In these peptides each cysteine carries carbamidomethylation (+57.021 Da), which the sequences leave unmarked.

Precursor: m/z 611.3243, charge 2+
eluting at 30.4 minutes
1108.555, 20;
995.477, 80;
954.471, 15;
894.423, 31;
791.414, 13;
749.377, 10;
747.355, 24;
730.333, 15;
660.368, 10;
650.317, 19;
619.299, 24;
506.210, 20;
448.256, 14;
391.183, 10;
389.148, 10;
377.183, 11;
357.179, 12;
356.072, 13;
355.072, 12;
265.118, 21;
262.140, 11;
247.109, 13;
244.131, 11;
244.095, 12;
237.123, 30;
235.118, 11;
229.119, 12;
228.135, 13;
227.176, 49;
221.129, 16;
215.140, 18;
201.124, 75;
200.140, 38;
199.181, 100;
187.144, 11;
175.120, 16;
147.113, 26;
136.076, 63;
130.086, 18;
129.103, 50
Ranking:
1. ILTFQIDEDK, probability 0.99
Modifications: none
Formula: C55H88N12O19
Mass error: +4.2 ppm
Bond coverage: 9 of 9
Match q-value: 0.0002
Precursor neutral mass: 1220.634 Da
Order taken from the database: none
Annotation:
1108.555, 20 y9;
995.477, 80 y8;
954.471, 15 unassigned;
894.423, 31 y7;
791.414, 13 unassigned;
749.377, 10 unassigned;
747.355, 24 y6;
730.333, 15 y6-NH3;
660.368, 10 unassigned;
650.317, 19 unassigned;
619.299, 24 y5;
506.210, 20 y4;
448.256, 14 unassigned;
391.183, 10 y3;
389.148, 10 unassigned;
377.183, 11 internal TFQ;
357.179, 12 internal QID;
356.072, 13 unassigned;
355.072, 12 unassigned;
265.118, 21 unassigned;
262.140, 11 y2;
247.109, 13 unassigned;
244.131, 11 y2-H2O;
244.095, 12 unassigned;
237.123, 30 unassigned;
235.118, 11 unassigned;
229.119, 12 internal ID;
228.135, 13 unassigned;
227.176, 49 b2;
221.129, 16 unassigned;
215.140, 18 internal LT;
201.124, 75 internal ID-CO;
200.140, 38 unassigned;
199.181, 100 a2;
187.144, 11 internal LT-CO;
175.120, 16 unassigned;
147.113, 26 y1;
136.076, 63 unassigned;
130.086, 18 y1-NH3;
129.103, 50 y1-H2O

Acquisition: Recorded for this sample: organism: Plasmodium falciparum; strain: NF54; extract: streptavidin pull-down of biotinylated proteins; method: nanoLC-MS/MS Orbitrap Exploris 480 DDA positive mode. Enzymatic digestion was performed using trypsin. Fragmented using HCD.